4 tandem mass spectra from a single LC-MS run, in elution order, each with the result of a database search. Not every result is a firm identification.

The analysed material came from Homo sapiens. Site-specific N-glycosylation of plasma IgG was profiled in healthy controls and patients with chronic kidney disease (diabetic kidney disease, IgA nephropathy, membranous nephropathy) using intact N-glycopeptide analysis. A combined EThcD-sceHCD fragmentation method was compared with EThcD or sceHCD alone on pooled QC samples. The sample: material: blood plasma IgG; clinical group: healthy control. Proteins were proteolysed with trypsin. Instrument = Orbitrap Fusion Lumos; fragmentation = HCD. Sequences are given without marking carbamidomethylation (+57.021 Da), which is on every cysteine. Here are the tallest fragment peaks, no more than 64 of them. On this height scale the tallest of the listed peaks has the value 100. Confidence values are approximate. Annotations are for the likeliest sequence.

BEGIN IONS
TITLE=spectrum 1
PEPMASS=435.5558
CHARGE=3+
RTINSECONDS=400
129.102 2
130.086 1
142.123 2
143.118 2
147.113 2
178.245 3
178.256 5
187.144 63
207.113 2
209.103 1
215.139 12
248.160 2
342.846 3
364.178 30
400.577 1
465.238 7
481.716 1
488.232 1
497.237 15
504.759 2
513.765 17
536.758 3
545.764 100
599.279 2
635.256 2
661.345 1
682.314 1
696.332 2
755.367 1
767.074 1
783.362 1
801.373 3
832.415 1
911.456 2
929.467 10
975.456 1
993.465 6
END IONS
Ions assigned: 147.113 -> y1 +K | 248.160 -> y2 +T | 993.465 -> y8 | 497.237 -> y8^2+ | 545.764 -> y9^2+ +P | 364.178 -> y9^3+ | 215.139 -> b2 +TL | 129.102 -> y1-H2O | 130.086 -> y1-NH3 | 832.415 -> y7-CH4SO | 929.467 -> y8-CH4SO | 975.456 -> y8-H2O | 465.238 -> y8-CH4SO^2+ | 488.232 -> y8-H2O^2+ | 513.765 -> y9-CH4SO^2+ | 536.758 -> y9-H2O^2+ | 187.144 -> a2 | 599.279 -> internal PSREE | 696.332 -> internal PPSREE
ID: TLPPSREEM(ox)TK
How sure: 0.70
Close rivals: TLPP(ox)SREEMTK [0.10]

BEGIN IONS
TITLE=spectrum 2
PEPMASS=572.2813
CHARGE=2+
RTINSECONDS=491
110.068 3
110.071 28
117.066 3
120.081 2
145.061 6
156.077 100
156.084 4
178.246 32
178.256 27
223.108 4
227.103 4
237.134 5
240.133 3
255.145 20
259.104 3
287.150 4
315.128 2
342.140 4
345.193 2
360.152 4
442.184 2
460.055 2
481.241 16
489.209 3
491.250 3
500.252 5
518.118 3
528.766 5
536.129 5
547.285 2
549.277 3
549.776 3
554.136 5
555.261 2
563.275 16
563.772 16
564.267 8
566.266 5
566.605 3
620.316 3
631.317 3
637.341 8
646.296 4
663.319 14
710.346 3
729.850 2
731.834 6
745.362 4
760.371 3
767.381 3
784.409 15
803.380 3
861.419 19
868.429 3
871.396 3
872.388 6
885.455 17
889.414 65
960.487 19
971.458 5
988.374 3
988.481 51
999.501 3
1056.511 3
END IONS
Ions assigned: 156.077 -> y1 +H | 255.145 -> y2 +V | 481.241 -> y4 +PE | 637.341 -> y5 +R | 784.409 -> y6 +F | 885.455 -> y7 +T | 999.501 -> y8 +N | 500.252 -> y8^2+ | 1056.511 -> y9 +G | 528.766 -> y9^2+ | 145.061 -> b2 +SG | 259.104 -> b3 +N | 360.152 -> b4 +T | 663.319 -> b6 +FR | 760.371 -> b7 +P | 889.414 -> b8 +E | 988.481 -> b9 +V | 237.134 -> y2-H2O | 620.316 -> y5-NH3 | 767.381 -> y6-NH3 | 868.429 -> y7-NH3 | 491.250 -> y8-H2O^2+ | 342.140 -> b4-H2O | 489.209 -> b5-H2O | 646.296 -> b6-NH3 | 871.396 -> b8-H2O | 872.388 -> b8-NH3 | 971.458 -> b9-NH3 | 117.066 -> a2 | 861.419 -> a8 | 960.487 -> a9 | 563.275 -> p-H2O^2+ | 563.772 -> p-NH3^2+ | 227.103 -> internal PE | 110.071 -> imm. H | 120.081 -> imm. F
ID: SGNTFRPEVH
How sure: 0.99
Calculated mass: 1142.5469 Da
Error: +1.0 ppm

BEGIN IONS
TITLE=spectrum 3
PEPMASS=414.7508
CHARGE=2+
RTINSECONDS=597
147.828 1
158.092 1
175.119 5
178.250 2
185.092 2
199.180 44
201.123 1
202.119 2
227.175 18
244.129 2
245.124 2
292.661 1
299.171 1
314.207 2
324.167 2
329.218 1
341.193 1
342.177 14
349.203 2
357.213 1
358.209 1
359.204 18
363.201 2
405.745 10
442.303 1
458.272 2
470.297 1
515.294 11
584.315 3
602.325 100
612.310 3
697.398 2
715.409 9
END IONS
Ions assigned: 175.119 -> y1 +R | 359.204 -> y3 +PS | 715.409 -> y6 +VEK | 358.209 -> y6^2+ | 470.297 -> b4 | 158.092 -> y1-NH3 | 245.124 -> y2-NH3 | 341.193 -> y3-H2O | 342.177 -> y3-NH3 | 697.398 -> y6-H2O | 349.203 -> y6-H2O^2+ | 314.207 -> a3 | 442.303 -> a4 | 405.745 -> p-H2O^2+ | 357.213 -> internal VEK
ID: LVEKPSR
How sure: 0.25
Close rivals: KDLLPSR [0.20]; LLKDSPR [0.10]

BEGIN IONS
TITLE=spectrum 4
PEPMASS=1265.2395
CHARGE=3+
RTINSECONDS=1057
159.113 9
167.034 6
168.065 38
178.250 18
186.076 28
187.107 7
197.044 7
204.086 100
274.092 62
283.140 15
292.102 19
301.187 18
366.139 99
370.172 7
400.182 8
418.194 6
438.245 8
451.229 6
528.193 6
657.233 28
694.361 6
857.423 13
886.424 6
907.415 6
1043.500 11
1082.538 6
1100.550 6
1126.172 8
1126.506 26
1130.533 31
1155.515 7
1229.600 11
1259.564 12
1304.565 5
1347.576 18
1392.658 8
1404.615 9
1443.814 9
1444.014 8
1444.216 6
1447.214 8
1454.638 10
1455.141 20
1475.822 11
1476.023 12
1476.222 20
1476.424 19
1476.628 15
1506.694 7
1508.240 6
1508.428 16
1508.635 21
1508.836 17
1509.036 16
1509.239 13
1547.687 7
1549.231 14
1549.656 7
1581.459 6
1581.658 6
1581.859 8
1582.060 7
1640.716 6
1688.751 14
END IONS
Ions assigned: nothing assigned
ID: not identified